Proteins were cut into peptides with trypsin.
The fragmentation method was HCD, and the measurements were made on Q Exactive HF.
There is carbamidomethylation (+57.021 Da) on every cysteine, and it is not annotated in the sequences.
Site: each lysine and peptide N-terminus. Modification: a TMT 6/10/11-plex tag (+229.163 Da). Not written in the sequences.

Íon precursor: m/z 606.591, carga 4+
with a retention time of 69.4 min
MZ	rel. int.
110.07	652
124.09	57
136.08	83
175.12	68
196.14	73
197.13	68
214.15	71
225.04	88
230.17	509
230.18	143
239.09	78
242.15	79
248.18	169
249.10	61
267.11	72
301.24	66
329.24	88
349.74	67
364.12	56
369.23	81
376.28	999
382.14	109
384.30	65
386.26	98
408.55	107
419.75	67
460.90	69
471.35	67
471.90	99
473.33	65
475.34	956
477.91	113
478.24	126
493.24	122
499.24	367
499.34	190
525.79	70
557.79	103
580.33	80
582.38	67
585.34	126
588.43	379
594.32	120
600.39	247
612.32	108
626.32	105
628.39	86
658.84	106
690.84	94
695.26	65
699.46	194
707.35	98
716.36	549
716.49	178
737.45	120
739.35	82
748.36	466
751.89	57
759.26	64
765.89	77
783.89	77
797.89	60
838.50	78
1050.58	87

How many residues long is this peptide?
Peptide length = 17 residues.

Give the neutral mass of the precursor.
2422.335 Da = 4 × (m/z − 1.00728).

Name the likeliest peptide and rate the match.
VGLTHTM(ox)EHEDVIQIVK
Estimated confidence: very strong, 99%

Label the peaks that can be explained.
376.28 -> y1, 475.34 -> y2, 110.07 -> H immonium, 230.17 -> cleaved tag, 748.36 -> b11(2+), 588.43 -> y3, 499.24 -> b11(3+), 600.39 -> b4, 699.46 -> y4-NH3, 499.34 -> b3, 716.49 -> y4, 737.45 -> b5, 382.14 -> int(HED), 626.32 -> b9(2+), 557.79 -> b8(2+), 386.26 -> b2, 690.84 -> b10(2+), 329.24 -> b1, 1050.58 -> b8-CH4SO, 739.35 -> b11-H2O(2+), 369.23 -> b5(2+), 242.15 -> int(IQ), 838.50 -> b6, 267.11 -> int(EH), 214.15 -> int(IQ-CO), 460.90 -> b10(3+), 471.35 -> a3, 419.75 -> b6(2+), 582.38 -> b4-H2O, 301.24 -> a1, 249.10 -> int(EH-H2O), 797.89 -> b12(2+), 364.12 -> int(HED-H2O)

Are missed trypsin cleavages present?
Count: 0.

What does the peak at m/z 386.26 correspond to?
It is b2 at m/z 386.26: the first 2 residues (VG), charge 1+.

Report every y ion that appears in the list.
y1, y2, y3 and y4.